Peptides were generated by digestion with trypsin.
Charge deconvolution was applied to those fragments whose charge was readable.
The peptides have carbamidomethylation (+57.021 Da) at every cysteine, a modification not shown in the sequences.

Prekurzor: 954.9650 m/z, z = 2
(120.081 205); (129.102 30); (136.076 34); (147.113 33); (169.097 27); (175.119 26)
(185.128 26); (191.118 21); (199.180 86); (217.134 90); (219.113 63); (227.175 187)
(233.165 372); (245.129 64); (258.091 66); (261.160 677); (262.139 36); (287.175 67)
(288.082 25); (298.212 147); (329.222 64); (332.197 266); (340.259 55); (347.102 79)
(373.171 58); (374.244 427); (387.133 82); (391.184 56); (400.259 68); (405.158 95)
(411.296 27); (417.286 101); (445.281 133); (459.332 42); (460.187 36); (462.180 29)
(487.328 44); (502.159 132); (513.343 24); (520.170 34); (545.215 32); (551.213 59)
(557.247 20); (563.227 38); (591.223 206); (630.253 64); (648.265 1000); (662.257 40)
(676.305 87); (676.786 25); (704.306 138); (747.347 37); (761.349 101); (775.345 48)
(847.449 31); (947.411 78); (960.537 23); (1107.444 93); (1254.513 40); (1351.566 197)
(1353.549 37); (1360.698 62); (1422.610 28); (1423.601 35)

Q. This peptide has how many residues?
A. A total of 16 residues.

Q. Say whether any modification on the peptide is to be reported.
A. None.

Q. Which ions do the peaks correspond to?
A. y1 +K at 147.11; y2 +D at 262.14; y3 +E at 391.18; y4 +C at 551.21; y5 +P at 648.27; y6 +I at 761.35; y8 +GE at 947.41; y9 +C at 1107.44; y10 +F at 1254.51; y11 +P at 1351.57; y12 +A at 1422.61; b2 +FI at 261.16; b3 +L at 374.24; b4 +L at 487.33; y1-H2O at 129.10; y3-H2O at 373.17; y5-H2O at 630.25; y9-H2O(2+) at 545.22; a2 at 233.17; a4 at 459.33; AP internal at 169.10; LA internal at 185.13; IL-CO internal at 199.18; PF-CO internal at 217.13; IL internal at 227.18; PF internal at 245.13; PC internal at 258.09; LLA internal at 298.21; ILL internal at 340.26; CGE internal at 347.10; PCE internal at 387.13; PFC internal at 405.16; ILLA internal at 411.30; CGEI internal at 460.19; PFCG internal at 462.18; PCED internal at 502.16; PFCGE internal at 591.22; PFCGEI internal at 704.31; immonium F at 120.08; y12 M+1 at 1423.60

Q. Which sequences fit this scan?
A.
1) FILLAPFCGEIPCEDK: 99%

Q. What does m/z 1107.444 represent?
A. Peak m/z 1107.444 -> y9: the last 9 residues (CGEIPCEDK), charge 1+.

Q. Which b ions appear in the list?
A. b2, b3 and b4.

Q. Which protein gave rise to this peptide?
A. Bifunctional glutamate/proline--tRNA ligase (LOC118275379, A0A9R0DQN4, Spodoptera frugiperda), residues 1622 to 1637; it is shared, with other genes numbering 1.

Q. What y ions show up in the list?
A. y1, y2, y3, y4, y5, y6, y8, y9, y10, y11 and y12.